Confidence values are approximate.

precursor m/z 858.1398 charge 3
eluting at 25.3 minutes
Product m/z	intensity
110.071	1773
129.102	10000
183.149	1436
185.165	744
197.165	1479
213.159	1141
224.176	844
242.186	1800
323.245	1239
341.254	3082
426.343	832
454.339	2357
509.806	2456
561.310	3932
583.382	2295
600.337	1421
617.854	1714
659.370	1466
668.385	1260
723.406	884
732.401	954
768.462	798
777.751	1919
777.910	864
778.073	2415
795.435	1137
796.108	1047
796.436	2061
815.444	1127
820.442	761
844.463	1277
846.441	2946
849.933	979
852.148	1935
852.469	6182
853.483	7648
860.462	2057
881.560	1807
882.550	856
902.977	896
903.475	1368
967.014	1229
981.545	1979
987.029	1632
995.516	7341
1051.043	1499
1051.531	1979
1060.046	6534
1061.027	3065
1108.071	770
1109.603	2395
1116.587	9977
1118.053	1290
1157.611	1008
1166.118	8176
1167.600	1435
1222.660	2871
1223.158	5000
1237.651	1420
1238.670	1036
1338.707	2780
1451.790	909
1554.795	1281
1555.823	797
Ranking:
- KLVLEGGAIHCITQQQPRPGKEGL [confident, 99%]
PTMs: none
Intensity explained: 81%
Bond coverage: 16 of 23
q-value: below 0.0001
Taxon: Akkermansia muciniphila
Assigned peaks:
* 600.337 = y6
* 853.483 = y8 +PR
* 981.545 = y9 +Q
* 1109.603 = y10 +Q
* 1237.651 = y11 +Q
* 1338.707 = y12 +T
* 1451.790 = y13 +I
* 1554.795 = y14 +C
* 777.910 = y14 2+
* 846.441 = y15 2+ +H
* 902.977 = y16 2+ +I
* 967.014 = y18 2+ +GA
* 995.516 = y19 2+ +G
* 1060.046 = y20 2+ +E
* 1116.587 = y21 2+ +L
* 1166.118 = y22 2+ +V
* 777.751 = y22 3+
* 1222.660 = y23 2+ +L
* 815.444 = y23 3+
* 242.186 = b2 +KL
* 341.254 = b3 +V
* 454.339 = b4 +L
* 583.382 = b5 +E
* 768.462 = b8 +GGA
* 881.560 = b9 +I
* 509.806 = b10 2+ +H
* 561.310 = b11 2+ +C
* 617.854 = b12 2+ +I
* 668.385 = b13 2+ +T
* 732.401 = b14 2+ +Q
* 796.436 = b15 2+ +Q
* 860.462 = b16 2+ +Q
* 987.029 = b18 2+ +PR
* 1051.043 = y20-H2O 2+
* 1051.531 = y20-NH3 2+
* 1108.071 = y21-NH3 2+
* 1157.611 = y22-NH3 2+
* 224.176 = b2-H2O
* 323.245 = b3-H2O
* 659.370 = b13-H2O 2+
* 723.406 = b14-H2O 2+
* 426.343 = a4
* 852.148 = prec-H2O 3+
* 852.469 = prec-NH3 3+
* 185.165 = internal LV-CO
* 213.159 = internal LV
* 110.071 = Imm-H
* 903.475 = y16 2+ 13C
* 1223.158 = y23 2+ 13C

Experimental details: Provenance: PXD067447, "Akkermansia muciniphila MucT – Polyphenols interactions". Organism of origin: Akkermansia muciniphila ATCC BAA-835. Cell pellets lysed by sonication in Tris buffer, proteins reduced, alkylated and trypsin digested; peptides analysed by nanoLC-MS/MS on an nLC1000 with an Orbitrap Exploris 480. Experimental condition: strain: MucT (ATCC BAA-835); material: cells; medium: basal medium; treatment: vehicle control; time: 12 h. Protease: trypsin. Which instrument and fragmentation? Orbitrap Exploris 480 and HCD.